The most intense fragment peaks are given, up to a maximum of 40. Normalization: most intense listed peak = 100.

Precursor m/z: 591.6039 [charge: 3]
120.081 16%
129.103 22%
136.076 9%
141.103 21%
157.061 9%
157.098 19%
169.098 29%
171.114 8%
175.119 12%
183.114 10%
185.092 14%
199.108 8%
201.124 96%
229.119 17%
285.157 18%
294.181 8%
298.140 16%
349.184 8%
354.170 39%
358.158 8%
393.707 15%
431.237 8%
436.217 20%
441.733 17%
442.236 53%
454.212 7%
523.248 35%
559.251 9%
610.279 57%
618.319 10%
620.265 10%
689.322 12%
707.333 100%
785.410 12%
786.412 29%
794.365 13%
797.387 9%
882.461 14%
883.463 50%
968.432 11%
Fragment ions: 175.119 [y1] | 349.184 [y3] | 436.217 [y4] | 523.248 [y5] | 610.279 [y6] | 707.333 [y7] | 354.170 [y7^2+] | 794.365 [y8] | 968.432 [y10] | 229.119 [b2] | 689.322 [y7-18] | 201.124 [a2] | 157.098 [internal SP-28] | 171.114 [internal PT-28] | 185.092 [internal SP] | 199.108 [internal PT] | 120.081 [imm(F)]
Top candidate: N[+0.9840]LPTGSFSSSSPSSSSSR (99%)
PTMs: deamidation on N1; Calculated mass: 1771.7861 Da; Precursor error: +2.2 ppm; Share of listed intensity explained: 55%; From protein: Zeta-sarcoglycan (SGCZ, Q96LD1); Location: 247-264

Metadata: This sample is of Homo sapiens origin. Fragment ions were generated by HCD.